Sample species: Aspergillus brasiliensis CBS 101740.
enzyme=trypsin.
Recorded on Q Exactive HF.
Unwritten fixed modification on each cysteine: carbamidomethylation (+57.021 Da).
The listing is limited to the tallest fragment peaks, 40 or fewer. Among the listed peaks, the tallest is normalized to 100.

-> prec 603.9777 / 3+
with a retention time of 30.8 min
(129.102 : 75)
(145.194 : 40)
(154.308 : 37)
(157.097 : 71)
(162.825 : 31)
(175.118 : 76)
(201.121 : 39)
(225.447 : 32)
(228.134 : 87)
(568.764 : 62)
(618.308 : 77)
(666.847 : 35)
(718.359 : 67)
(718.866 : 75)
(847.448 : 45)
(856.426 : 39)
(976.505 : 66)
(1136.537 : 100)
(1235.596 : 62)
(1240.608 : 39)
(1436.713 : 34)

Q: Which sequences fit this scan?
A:
1. VGAFSLVCESAEEKKR (prob. 99%)

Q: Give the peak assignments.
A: 175.118 [y1], 847.448 [y7], 976.505 [y8], 1136.537 [y9], 568.764 [y9^2+], 1235.596 [y10], 618.308 [y10^2+], 718.359 [y12^2+], 157.097 [b2], 228.134 [b3], 129.102 [a2], 201.121 [SL internal], 718.866 [y12^2+ isotope]

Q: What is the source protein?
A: Aspartate aminotransferase (ASPBRDRAFT_75586, A0A1L9UGV4), residues 287 to 302.

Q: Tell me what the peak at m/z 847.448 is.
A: The signal at m/z 847.448 corresponds to y7, namely the last 7 residues (SAEEKKR), charge 1+.

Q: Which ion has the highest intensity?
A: Identity of m/z 1136.537: y9 - the last 9 residues (CESAEEKKR), charge 1+.